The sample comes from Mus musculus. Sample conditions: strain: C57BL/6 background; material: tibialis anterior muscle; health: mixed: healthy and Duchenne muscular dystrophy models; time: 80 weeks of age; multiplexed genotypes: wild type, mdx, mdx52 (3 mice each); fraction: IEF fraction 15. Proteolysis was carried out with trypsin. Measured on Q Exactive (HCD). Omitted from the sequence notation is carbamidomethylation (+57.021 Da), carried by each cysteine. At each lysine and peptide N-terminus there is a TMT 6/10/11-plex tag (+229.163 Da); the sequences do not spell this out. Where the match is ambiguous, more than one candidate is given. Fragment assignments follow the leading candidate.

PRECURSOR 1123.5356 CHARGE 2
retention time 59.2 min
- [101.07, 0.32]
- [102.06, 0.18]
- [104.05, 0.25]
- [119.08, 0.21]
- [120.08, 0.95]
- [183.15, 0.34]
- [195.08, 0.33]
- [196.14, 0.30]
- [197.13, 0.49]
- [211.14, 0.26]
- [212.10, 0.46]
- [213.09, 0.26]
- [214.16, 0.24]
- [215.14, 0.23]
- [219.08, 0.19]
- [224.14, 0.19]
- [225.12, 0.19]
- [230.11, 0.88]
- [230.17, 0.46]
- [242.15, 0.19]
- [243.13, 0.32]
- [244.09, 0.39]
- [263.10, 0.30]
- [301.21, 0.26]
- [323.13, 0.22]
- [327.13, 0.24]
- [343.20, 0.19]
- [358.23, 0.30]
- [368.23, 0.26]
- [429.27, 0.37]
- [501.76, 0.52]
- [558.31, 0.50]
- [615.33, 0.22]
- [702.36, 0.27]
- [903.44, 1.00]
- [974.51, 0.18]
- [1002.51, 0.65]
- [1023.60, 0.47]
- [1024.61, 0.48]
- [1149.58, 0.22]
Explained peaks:
| m/z | ion |
|---|---|
| 101.07 | Q immonium |
| 102.06 | E immonium |
| 104.05 | M immonium |
| 120.08 | F immonium |
| 230.17 | cleaved tag |
| 242.15 | y2-H2O |
| 243.13 | y2-NH3 |
| 301.21 | b1 |
| 343.20 | int(TQI) |
| 358.23 | b2 |
| 429.27 | b3 |
| 558.31 | b4 |
| 615.33 | b5 |
| 702.36 | b6 |
| 903.44 | b8 |
| 974.51 | a9 |
| 1002.51 | b9 |
| 1149.58 | b10 |
Best candidate: AGAEGSSNVFSMFDQTQIQ
Conf.: 0.99
Chemical formula: C93[13C]4H149N24[15N]O34S
Error: +1.9 ppm
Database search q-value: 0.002
Protein's organism: Mus musculus
Observed mass: 2245.057 Da
Residues whose order the peaks leave open: S7-N8, S11-Q19